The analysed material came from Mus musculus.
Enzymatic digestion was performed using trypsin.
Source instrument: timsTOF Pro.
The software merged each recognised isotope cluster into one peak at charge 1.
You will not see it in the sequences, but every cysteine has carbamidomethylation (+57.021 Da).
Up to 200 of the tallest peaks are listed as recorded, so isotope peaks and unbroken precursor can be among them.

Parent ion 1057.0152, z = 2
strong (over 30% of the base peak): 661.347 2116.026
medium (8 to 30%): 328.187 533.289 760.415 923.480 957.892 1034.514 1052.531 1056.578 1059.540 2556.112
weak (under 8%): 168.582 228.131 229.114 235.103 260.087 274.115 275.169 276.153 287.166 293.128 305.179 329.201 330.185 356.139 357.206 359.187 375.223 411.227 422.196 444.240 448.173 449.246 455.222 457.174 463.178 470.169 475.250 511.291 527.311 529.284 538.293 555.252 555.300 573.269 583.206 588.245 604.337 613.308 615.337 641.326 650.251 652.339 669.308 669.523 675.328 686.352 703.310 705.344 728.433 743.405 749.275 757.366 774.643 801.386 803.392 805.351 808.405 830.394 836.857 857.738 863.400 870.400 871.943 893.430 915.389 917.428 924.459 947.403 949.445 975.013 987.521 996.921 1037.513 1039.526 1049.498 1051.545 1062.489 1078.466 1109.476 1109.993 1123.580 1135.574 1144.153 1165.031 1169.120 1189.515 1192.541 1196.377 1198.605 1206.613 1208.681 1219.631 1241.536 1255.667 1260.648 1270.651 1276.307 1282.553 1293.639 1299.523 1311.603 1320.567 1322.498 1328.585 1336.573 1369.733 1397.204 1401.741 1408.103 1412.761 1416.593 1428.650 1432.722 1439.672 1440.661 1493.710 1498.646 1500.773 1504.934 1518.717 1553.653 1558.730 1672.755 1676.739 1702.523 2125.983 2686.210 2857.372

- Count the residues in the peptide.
  It contains 19 residues.

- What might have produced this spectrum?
  IDVINMDNFQYVGASADLK
Est. probability: 99%
Close rivals: none

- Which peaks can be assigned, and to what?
  661.347: y7
760.415: y8
533.289: y5
328.187: b3
923.480: y9
1034.514: y10-NH3
1051.545: y10
1062.489: b9
1198.605: y11
893.430: y16++
604.337: y6
686.352: b6
229.114: b2
801.386: b7
375.223: y3
743.405: y8-NH3
357.206: y3-H2O
538.293: b5-NH3
705.344: y13-H2O++
1672.755: y15
1336.573: b11-NH3
1558.730: y14